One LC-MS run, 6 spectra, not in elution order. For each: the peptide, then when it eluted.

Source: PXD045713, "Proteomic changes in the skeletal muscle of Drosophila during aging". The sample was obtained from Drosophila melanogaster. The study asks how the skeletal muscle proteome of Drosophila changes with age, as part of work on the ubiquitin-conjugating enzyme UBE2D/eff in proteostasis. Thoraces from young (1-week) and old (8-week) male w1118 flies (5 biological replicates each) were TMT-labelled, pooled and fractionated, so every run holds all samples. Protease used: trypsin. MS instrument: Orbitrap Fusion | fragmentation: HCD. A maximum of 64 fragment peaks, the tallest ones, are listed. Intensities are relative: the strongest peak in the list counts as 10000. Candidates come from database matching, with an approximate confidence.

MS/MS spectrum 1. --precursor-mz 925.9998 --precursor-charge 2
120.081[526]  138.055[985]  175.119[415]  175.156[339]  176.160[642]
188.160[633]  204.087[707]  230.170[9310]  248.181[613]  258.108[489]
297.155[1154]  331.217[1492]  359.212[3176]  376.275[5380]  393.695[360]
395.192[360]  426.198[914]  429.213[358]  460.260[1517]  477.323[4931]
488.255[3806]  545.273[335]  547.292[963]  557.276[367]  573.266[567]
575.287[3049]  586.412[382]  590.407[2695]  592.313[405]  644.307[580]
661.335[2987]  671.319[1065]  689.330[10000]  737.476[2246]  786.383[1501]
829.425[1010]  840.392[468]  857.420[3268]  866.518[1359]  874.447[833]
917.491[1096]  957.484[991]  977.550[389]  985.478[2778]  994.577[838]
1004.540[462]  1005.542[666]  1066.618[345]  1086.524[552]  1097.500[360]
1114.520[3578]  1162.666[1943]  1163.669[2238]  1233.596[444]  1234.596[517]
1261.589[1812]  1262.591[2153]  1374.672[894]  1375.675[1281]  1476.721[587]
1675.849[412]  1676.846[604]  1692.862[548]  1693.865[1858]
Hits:
- (tmt)-EESNPAQEFLTK(tmt), 0.99
Assigned peaks:
376.275 → y1
477.323 → y2
590.407 → y3
737.476 → y4
866.518 → y5
994.577 → y6
1162.666 → y8
359.212 → b1
488.255 → b2
575.287 → b3
689.330 → b4
786.383 → b5
857.420 → b6
985.478 → b7
1114.520 → b8
1261.589 → b9
1374.672 → b10
977.550 → y6-NH3
557.276 → b3-H2O
671.319 → b4-H2O
840.392 → b6-NH3
1097.500 → b8-NH3
331.217 → a1
460.260 → a2
547.292 → a3
661.335 → a4
829.425 → a6
957.484 → a7
1086.524 → a8
1233.596 → a9
917.491 → prec-NH3(2+)
258.108 → int. QE
297.155 → int. PAQ
426.198 → int. PAQE
573.266 → int. PAQEF
120.081 → imm F
230.170 → intact tag
1163.669 → y8+i
1234.596 → a9+i
1262.591 → b9+i
1375.675 → b10+i
RT (min): 76.4

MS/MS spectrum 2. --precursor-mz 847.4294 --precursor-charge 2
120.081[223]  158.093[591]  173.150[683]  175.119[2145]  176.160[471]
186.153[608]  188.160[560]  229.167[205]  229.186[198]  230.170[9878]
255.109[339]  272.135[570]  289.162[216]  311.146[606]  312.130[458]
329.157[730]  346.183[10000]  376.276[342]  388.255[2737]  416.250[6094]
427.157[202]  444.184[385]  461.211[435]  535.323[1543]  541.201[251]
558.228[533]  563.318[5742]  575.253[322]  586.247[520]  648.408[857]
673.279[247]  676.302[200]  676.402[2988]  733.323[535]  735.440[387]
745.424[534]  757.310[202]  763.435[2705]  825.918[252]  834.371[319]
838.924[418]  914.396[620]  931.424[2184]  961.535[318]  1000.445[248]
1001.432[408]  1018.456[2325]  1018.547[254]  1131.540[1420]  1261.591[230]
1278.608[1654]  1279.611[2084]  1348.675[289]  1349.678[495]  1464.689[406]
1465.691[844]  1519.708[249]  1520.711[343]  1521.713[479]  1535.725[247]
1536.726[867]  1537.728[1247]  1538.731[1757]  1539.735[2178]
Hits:
- (tmt)-WFISPTGTNDGNR, 0.99
Assigned peaks:
175.119 → y1
289.162 → y2
346.183 → y3
461.211 → y4
575.253 → y5
676.302 → y6
733.323 → y7
834.371 → y8
931.424 → y9
1018.456 → y10
1131.540 → y11
1278.608 → y12
416.250 → b1
563.318 → b2
676.402 → b3
763.435 → b4
961.535 → b6
1348.675 → b10
158.093 → y1-NH3
272.135 → y2-NH3
329.157 → y3-NH3
444.184 → y4-NH3
558.228 → y5-NH3
914.396 → y9-NH3
1000.445 → y10-H2O
1001.432 → y10-NH3
1261.591 → y12-NH3
745.424 → b4-H2O
388.255 → a1
535.323 → a2
648.408 → a3
735.440 → a4
586.247 → int. PTGTND
120.081 → imm F
230.170 → intact tag
1279.611 → y12+i
RT (min): 76.3

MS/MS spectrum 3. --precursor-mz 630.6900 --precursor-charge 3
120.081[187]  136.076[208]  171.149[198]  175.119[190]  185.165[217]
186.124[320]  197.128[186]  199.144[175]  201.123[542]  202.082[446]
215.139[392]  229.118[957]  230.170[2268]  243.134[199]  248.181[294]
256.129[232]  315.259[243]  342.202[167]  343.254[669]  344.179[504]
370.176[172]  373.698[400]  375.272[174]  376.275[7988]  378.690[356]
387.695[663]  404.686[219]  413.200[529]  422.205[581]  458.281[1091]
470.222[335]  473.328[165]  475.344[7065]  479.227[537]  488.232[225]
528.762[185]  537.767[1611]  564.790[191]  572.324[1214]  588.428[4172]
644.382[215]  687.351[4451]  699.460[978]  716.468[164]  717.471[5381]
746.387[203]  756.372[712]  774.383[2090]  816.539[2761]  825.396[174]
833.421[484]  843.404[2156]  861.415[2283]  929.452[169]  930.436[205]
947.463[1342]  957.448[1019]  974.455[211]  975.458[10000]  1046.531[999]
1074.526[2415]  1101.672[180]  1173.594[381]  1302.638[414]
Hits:
- (tmt)-LDNDSSNVVELVK(tmt), 0.99
Assigned peaks:
376.275 → y1
475.344 → y2
588.428 → y3
717.471 → y4
816.539 → y5
343.254 → b1
458.281 → b2
572.324 → b3
687.351 → b4
774.383 → b5
861.415 → b6
975.458 → b7
1074.526 → b8
1173.594 → b9
1302.638 → b10
699.460 → y4-H2O
756.372 → b5-H2O
843.404 → b6-H2O
957.448 → b7-H2O
315.259 → a1
746.387 → a5
833.421 → a6
947.463 → a7
1046.531 → a8
171.149 → int. VV-CO
199.144 → int. VV
201.123 → int. VE-CO
202.082 → int. SN
215.139 → int. EL-CO
229.118 → int. VE
243.134 → int. EL
342.202 → int. VEL
230.170 → intact tag
RT (min): 83.4

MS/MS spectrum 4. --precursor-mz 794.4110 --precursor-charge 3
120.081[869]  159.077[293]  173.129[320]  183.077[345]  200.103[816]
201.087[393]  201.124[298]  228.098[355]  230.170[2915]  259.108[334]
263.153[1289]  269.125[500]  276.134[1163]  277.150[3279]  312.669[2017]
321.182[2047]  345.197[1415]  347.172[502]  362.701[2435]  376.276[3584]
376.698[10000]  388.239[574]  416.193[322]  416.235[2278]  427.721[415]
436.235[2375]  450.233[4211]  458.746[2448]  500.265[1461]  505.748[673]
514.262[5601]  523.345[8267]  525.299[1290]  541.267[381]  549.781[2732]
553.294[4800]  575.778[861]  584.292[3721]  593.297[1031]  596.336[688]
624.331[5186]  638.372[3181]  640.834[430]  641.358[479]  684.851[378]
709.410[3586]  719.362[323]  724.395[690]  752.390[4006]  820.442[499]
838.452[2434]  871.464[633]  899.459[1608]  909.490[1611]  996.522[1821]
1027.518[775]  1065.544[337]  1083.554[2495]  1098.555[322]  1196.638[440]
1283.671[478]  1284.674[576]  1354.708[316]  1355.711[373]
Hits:
- (tmt)-DAHAQFQASLSSAEADFK(tmt), 0.99
Assigned peaks:
376.276 → y1
523.345 → y2
638.372 → y3
709.410 → y4
838.452 → y5
909.490 → y6
996.522 → y7
1083.554 → y8
1196.638 → y9
1283.671 → y10
1354.708 → y11
345.197 → b1
416.235 → b2
553.294 → b3
277.150 → b3(2+)
624.331 → b4
312.669 → b4(2+)
752.390 → b5
376.698 → b5(2+)
899.459 → b6
450.233 → b6(2+)
1027.518 → b7
514.262 → b7(2+)
1098.555 → b8
549.781 → b8(2+)
593.297 → b9(2+)
820.442 → y5-H2O
1065.544 → y8-H2O
505.748 → b7-NH3(2+)
541.267 → b8-NH3(2+)
584.292 → b9-H2O(2+)
640.834 → b10-H2O(2+)
388.239 → a2
525.299 → a3
596.336 → a4
724.395 → a5
871.464 → a6
159.077 → int. AS
173.129 → int. SL-CO
183.077 → int. AE-H2O
200.103 → int. AQ
201.087 → int. AE
201.124 → int. SL
276.134 → int. QF
347.172 → int. AQF
120.081 → imm F
230.170 → intact tag
1284.674 → y10+i
1355.711 → y11+i
RT (min): 70.8

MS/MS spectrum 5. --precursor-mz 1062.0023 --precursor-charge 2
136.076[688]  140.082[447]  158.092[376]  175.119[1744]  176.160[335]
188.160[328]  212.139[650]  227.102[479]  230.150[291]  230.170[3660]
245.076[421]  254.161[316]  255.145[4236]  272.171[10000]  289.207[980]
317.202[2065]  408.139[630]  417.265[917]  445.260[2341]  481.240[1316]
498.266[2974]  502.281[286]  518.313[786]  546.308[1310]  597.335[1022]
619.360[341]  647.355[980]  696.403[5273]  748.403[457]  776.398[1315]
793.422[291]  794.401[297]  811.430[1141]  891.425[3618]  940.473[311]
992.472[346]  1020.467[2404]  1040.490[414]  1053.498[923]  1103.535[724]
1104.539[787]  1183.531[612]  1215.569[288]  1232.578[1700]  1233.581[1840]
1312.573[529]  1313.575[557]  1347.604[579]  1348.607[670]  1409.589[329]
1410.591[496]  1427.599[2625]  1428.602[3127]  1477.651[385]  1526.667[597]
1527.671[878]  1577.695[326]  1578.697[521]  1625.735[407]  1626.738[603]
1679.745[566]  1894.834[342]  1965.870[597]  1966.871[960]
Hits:
- (tmt)-SQTTEDEYEDVVPEPR, 0.99
Assigned peaks:
175.119 → y1
272.171 → y2
498.266 → y4
597.335 → y5
696.403 → y6
811.430 → y7
940.473 → y8
1103.535 → y9
1232.578 → y10
1347.604 → y11
1577.695 → y13
317.202 → b1
445.260 → b2
546.308 → b3
647.355 → b4
776.398 → b5
891.425 → b6
1020.467 → b7
1183.531 → b8
1312.573 → b9
1427.599 → b10
1526.667 → b11
1625.735 → b12
158.092 → y1-NH3
254.161 → y2-H2O
255.145 → y2-NH3
481.240 → y4-NH3
793.422 → y7-H2O
794.401 → y7-NH3
1409.589 → b10-H2O
289.207 → a1
417.265 → a2
518.313 → a3
619.360 → a4
748.403 → a5
992.472 → a7
1053.498 → prec-NH3(2+)
227.102 → int. PE
245.076 → int. ED
408.139 → int. DEY
136.076 → imm Y
230.170 → intact tag
1104.539 → y9+i
1233.581 → y10+i
1313.575 → b9+i
1348.607 → y11+i
1410.591 → b10-H2O+i
1428.602 → b10+i
1527.671 → b11+i
1578.697 → y13+i
1626.738 → b12+i
RT (min): 47.6

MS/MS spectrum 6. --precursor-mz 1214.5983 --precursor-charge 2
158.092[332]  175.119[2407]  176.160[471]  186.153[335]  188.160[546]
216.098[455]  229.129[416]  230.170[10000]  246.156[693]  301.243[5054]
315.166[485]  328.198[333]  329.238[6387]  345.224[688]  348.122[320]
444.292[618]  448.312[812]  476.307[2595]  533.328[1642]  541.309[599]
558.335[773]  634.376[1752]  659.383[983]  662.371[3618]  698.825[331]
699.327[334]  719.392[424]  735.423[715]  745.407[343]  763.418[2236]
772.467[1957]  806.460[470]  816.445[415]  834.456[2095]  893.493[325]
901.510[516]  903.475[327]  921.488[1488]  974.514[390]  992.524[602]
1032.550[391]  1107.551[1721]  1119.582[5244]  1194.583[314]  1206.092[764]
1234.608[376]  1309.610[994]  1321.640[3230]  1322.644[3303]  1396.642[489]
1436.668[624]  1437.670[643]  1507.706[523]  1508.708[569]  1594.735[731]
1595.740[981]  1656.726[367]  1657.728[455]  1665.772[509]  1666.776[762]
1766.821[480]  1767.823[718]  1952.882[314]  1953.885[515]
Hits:
- (tmt)-VFGETASADSDSMEITNVVAR, 0.99
Assigned peaks:
175.119 → y1
246.156 → y2
345.224 → y3
444.292 → y4
558.335 → y5
659.383 → y6
772.467 → y7
901.510 → y8
1032.550 → y9
1119.582 → y10
1234.608 → y11
1321.640 → y12
1436.668 → y13
1507.706 → y14
1594.735 → y15
1665.772 → y16
1766.821 → y17
1952.882 → y19
329.238 → b1
476.307 → b2
533.328 → b3
662.371 → b4
763.418 → b5
834.456 → b6
921.488 → b7
992.524 → b8
1107.551 → b9
1194.583 → b10
1309.610 → b11
1396.642 → b12
1656.726 → b14
158.092 → y1-NH3
229.129 → y2-NH3
328.198 → y3-NH3
541.309 → y5-NH3
745.407 → b5-H2O
816.445 → b6-H2O
903.475 → b7-H2O
974.514 → b8-H2O
301.243 → a1
448.312 → a2
634.376 → a4
735.423 → a5
806.460 → a6
893.493 → a7
1206.092 → prec-NH3(2+)
216.098 → int. TN
315.166 → int. TNV
348.122 → int. SME
230.170 → intact tag
1322.644 → y12+i
1437.670 → y13+i
1508.708 → y14+i
1595.740 → y15+i
1657.728 → b14+i
1666.776 → y16+i
1767.823 → y17+i
1953.885 → y19+i
RT (min): 87.8